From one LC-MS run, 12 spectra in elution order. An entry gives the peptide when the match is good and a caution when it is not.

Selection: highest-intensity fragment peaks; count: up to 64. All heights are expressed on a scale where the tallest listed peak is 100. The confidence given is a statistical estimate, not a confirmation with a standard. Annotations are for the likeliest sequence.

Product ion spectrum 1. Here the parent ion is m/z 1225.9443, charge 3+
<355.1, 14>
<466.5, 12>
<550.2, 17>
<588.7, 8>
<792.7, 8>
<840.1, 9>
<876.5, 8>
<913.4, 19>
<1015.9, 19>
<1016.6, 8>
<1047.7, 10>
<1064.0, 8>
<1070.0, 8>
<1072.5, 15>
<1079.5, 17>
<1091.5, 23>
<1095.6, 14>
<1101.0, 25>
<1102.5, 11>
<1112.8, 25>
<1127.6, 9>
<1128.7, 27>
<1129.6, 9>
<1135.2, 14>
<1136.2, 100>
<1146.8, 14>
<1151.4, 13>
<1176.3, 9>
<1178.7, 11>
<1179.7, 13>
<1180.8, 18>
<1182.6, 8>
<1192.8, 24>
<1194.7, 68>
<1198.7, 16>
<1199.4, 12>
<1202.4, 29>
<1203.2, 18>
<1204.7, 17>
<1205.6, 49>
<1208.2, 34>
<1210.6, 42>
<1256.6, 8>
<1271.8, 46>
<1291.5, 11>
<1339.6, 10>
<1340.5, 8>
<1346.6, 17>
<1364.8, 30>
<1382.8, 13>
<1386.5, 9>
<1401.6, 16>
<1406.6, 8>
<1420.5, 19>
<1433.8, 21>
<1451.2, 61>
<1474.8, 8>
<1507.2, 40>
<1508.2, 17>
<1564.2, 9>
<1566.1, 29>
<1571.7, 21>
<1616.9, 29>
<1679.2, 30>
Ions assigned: no assignments
Best candidate: none found

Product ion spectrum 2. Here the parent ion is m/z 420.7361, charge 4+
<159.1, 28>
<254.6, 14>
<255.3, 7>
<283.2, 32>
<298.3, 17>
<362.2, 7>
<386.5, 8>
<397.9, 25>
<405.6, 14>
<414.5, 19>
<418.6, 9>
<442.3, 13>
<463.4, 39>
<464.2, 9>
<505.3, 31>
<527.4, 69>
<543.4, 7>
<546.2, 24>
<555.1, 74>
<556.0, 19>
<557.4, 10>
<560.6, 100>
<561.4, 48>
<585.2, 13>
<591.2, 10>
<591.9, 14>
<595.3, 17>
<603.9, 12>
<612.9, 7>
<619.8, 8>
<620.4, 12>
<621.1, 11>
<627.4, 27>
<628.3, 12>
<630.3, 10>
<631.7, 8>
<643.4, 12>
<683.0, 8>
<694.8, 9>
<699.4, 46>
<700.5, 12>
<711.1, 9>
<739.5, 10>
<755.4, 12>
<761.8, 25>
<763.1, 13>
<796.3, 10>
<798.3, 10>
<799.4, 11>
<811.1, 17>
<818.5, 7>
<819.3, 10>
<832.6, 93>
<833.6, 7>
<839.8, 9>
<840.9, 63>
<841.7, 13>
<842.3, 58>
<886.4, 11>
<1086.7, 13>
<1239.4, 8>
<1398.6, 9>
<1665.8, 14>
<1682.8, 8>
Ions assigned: no assignments
Best candidate: unknown

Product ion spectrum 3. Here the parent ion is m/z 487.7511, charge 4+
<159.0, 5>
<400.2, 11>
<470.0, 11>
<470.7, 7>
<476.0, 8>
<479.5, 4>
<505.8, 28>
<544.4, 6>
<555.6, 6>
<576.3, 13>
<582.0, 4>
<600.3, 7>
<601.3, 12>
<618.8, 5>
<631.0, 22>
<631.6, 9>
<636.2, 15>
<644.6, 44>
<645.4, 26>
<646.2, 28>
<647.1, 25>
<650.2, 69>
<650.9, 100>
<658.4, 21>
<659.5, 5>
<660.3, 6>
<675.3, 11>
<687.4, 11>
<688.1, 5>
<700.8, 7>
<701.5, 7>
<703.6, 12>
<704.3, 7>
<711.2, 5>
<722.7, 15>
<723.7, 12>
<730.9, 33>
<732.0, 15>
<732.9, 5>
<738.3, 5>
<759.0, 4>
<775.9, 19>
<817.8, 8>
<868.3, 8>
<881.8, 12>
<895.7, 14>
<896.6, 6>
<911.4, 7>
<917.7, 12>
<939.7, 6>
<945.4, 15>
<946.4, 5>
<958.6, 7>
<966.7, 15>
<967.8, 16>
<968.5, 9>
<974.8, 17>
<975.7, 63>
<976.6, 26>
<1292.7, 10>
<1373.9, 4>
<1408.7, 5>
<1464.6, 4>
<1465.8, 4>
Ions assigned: no assignments
Best candidate: no confident match

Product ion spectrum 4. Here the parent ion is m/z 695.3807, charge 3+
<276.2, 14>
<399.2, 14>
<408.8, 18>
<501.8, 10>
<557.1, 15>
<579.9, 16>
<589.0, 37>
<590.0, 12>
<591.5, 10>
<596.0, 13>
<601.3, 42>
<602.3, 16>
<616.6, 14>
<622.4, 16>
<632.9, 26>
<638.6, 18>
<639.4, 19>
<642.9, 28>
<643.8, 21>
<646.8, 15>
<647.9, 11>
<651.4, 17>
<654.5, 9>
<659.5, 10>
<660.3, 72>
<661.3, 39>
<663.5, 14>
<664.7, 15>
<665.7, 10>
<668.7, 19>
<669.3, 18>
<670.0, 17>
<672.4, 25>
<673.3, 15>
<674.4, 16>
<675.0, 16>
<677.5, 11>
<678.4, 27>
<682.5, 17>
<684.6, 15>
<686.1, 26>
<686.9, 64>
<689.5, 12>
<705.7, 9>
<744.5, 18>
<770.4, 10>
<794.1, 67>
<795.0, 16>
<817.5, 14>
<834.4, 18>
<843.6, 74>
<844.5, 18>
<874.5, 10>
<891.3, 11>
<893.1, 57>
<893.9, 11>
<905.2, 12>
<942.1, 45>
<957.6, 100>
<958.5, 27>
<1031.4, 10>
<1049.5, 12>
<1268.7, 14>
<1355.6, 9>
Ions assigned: no assignments
Best candidate: not identified

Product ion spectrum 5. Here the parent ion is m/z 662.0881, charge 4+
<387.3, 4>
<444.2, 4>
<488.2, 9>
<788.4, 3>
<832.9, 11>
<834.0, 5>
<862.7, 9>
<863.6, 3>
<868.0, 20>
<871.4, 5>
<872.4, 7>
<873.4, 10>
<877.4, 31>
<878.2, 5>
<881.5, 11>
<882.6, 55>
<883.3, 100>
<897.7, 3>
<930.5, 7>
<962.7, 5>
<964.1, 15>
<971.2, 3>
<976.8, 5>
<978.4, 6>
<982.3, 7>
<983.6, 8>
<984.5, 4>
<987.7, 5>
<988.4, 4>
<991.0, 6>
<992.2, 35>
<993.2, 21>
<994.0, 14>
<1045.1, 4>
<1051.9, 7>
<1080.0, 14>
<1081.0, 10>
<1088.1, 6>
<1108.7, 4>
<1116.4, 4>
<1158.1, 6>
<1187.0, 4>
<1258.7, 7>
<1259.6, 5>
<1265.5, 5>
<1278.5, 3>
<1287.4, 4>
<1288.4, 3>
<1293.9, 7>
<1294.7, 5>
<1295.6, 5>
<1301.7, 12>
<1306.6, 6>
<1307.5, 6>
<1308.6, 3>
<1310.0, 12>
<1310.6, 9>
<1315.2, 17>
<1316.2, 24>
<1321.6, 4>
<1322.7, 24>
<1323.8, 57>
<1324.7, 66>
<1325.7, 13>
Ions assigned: no assignments
Best candidate: unidentified

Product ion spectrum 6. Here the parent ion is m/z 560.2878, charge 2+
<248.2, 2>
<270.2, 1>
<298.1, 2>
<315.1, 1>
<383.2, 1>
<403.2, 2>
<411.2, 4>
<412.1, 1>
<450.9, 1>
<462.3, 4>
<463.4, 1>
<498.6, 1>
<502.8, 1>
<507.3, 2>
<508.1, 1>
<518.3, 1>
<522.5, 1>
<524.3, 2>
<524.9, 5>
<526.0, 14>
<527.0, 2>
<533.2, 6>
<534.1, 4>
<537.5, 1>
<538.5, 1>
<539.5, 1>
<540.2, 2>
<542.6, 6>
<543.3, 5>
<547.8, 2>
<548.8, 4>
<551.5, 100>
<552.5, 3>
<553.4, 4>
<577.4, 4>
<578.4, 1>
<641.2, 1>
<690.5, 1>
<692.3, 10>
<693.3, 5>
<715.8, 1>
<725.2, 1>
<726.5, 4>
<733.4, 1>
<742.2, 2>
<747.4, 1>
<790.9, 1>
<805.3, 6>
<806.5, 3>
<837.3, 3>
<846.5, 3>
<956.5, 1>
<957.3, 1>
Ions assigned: b2-NH3 = 298.1 | y7(2+) = 403.2 | b3-NH3 = 411.2 | b3-NH3 M+1 = 412.1 | y4 = 462.3 | y4 M+1 = 463.4 | b4 = 543.3 | parent-H2O(2+) = 551.5 | y5 = 577.4 | y5 M+1 = 578.4 | y6 = 692.3 | y6 M+1 = 693.3 | y7 = 805.3 | y7 M+1 = 806.5
Best candidate: QWLDDTITK (prob. 0.90)
PTMs: none
Precursor mass error: +0.2 ppm
Matched intensity: 62%
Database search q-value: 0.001
Order taken from the database: Q1-W2, T6-K9

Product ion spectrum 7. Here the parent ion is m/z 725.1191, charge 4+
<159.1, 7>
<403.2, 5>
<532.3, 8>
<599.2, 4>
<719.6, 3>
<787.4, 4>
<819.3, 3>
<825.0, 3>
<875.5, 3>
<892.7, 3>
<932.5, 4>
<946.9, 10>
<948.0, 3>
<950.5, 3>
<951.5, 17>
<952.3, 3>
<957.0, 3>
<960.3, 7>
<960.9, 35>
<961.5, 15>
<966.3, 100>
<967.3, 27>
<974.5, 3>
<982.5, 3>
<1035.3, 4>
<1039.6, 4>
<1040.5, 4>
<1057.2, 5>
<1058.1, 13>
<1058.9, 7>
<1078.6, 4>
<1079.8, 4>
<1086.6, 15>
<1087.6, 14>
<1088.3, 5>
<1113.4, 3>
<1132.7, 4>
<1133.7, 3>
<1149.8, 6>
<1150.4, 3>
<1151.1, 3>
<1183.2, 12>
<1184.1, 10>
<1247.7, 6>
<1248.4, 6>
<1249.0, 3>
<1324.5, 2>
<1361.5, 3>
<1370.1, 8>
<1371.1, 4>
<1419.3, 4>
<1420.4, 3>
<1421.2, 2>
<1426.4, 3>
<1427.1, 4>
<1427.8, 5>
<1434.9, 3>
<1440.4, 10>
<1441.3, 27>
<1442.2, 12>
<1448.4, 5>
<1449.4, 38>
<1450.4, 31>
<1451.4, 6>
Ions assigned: no assignments
Best candidate: not identified

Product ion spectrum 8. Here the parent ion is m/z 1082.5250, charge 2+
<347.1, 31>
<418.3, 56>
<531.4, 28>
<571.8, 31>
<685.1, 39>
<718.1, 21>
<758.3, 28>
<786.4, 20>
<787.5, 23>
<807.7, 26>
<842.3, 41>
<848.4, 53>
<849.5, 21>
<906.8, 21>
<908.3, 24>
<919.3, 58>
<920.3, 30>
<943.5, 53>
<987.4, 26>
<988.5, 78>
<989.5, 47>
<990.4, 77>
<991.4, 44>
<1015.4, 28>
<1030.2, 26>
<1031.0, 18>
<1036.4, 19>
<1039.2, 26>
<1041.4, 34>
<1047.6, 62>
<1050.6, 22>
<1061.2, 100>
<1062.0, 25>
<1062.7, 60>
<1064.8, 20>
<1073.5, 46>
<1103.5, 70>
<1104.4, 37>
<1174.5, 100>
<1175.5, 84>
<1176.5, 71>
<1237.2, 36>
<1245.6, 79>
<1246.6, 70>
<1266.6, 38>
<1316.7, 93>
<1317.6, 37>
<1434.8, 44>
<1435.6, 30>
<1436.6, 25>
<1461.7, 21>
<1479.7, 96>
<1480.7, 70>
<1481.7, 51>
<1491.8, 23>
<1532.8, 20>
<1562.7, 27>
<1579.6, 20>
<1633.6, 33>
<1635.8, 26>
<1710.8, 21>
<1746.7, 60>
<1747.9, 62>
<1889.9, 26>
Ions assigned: no assignments
Best candidate: unknown

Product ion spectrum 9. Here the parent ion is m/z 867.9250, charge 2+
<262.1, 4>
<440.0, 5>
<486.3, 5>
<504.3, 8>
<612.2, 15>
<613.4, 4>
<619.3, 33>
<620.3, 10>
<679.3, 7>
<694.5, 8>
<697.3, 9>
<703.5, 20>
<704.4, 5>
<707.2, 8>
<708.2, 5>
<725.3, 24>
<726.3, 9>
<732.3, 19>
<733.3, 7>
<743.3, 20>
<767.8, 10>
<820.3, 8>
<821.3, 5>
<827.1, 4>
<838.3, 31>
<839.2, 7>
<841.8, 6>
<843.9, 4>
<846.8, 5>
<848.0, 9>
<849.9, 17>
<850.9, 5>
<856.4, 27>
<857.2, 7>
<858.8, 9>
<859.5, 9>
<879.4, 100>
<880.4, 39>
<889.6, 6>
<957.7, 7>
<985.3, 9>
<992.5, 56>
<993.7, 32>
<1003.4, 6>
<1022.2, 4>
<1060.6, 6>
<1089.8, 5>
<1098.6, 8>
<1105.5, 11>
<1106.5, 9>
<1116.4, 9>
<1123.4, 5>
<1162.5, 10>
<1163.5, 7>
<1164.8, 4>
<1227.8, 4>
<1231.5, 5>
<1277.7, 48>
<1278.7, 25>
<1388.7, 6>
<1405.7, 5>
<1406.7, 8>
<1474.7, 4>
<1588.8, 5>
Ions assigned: no assignments
Best candidate: unassigned

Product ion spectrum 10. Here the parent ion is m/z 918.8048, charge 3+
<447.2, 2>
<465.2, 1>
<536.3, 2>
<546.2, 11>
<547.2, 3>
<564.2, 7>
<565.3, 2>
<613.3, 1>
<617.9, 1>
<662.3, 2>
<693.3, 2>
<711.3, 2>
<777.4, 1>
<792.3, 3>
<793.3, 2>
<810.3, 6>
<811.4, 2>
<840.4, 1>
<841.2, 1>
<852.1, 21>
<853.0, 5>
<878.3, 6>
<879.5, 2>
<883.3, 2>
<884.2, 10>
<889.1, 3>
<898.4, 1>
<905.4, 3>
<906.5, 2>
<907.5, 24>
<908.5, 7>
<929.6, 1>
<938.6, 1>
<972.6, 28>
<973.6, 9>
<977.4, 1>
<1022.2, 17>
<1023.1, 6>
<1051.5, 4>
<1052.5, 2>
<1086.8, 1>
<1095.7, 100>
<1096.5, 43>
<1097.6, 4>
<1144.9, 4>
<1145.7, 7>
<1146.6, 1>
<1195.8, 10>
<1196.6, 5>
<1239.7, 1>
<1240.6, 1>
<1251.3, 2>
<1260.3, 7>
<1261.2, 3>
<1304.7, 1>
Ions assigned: no assignments
Best candidate: no peptide assigned

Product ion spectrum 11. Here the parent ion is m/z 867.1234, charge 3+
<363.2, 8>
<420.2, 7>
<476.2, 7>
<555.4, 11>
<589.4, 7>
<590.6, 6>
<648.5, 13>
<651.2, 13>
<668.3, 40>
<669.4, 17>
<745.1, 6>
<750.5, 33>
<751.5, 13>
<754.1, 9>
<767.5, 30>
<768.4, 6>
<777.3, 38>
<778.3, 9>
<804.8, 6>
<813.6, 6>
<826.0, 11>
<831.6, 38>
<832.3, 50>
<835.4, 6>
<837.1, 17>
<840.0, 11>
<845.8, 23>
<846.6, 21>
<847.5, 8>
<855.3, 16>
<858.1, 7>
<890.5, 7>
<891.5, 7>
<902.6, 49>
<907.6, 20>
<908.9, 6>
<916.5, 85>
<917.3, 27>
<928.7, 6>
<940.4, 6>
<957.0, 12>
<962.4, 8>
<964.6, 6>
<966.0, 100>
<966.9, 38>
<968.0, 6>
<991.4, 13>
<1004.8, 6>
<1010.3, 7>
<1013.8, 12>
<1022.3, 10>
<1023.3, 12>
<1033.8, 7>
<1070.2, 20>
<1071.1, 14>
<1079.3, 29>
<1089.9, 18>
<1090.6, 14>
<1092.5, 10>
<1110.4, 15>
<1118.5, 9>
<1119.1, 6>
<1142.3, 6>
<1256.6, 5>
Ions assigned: no assignments
Best candidate: none found

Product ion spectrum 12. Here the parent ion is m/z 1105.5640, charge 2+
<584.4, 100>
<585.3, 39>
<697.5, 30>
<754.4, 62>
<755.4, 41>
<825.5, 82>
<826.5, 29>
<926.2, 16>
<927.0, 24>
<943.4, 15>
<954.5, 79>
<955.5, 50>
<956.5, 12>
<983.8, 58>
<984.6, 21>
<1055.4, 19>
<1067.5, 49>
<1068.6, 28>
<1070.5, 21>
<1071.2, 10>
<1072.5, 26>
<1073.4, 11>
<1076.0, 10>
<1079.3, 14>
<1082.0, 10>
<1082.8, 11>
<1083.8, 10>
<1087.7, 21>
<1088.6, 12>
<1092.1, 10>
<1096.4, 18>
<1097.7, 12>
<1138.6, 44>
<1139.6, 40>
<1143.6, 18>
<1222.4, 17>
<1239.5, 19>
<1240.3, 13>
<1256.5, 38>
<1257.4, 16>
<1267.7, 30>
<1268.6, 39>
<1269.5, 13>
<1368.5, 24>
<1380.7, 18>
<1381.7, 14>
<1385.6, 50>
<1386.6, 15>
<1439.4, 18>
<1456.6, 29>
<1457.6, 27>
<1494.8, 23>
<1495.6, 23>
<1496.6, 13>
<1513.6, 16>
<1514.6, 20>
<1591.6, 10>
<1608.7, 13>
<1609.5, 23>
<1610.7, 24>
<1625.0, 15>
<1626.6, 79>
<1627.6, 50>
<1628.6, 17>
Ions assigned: no assignments
Best candidate: unassigned

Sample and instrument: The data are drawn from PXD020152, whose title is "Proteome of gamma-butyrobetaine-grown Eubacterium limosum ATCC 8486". Derived from Eubacterium limosum. Experimental condition: strain: ATCC 8486; genome: CP019962.1; material: cells; treatment: gamma-butyrobetaine as growth substrate; dose: 50 mM; medium: defined anaerobic low salt medium. Proteolytic enzyme: trypsin. The instrument used was Orbitrap Fusion. Fragment tolerance: 0.5 m/z.